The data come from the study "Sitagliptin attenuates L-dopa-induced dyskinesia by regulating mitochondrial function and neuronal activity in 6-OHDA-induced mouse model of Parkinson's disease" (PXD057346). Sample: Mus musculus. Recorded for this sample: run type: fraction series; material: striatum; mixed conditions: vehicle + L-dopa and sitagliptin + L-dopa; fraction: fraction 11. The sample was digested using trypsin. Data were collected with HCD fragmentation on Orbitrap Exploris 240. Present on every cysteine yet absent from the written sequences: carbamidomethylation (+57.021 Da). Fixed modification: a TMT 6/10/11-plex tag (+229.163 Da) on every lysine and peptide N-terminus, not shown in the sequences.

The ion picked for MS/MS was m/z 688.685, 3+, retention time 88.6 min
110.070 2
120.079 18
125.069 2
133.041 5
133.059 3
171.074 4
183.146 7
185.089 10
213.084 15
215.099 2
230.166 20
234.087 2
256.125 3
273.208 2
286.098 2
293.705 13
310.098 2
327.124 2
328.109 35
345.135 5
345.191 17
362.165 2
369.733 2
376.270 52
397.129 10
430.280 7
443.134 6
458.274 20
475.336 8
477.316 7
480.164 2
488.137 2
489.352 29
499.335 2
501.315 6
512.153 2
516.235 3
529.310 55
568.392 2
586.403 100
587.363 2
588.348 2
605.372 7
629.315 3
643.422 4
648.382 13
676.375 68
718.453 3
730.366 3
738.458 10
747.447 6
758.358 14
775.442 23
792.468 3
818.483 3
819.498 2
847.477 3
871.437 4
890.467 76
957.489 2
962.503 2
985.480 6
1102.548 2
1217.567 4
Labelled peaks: 376.27 [y1 +K]; 489.35 [y2 +L]; 586.40 [y3 +P]; 293.71 [y3^2+]; 847.48 [y5 +CT]; 962.50 [y6 +D]; 345.19 [b1 +D]; 458.27 [b2 +L]; 529.31 [b3 +A]; 676.38 [b4 +F]; 775.44 [b5 +V]; 890.47 [b6 +D]; 1102.55 [b8 +PD]; 1217.57 [b9 +D]; 568.39 [y3-H2O]; 430.28 [a2]; 501.32 [a3]; 648.38 [a4]; 747.45 [a5]; 185.09 [internal-DP-CO]; 213.08 [internal-DP]; 215.10 [internal-VD]; 328.11 [internal-DPD]; 362.17 [internal-FVD]; 443.13 [internal-DPDD]; 488.14 [internal-PDDC]; 120.08 [imm. F]; 133.04 [imm. C(cam)]; 230.17 [whole tag]
Proposed sequence: DLAFVDPDDCTPLK (0.99)
Calculated mass: 2063.0651 Da; Matched intensity: 81%; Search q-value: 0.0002; Measured neutral mass: 2063.033 Da; Stretches of unproven order: P7-D8, C10-T11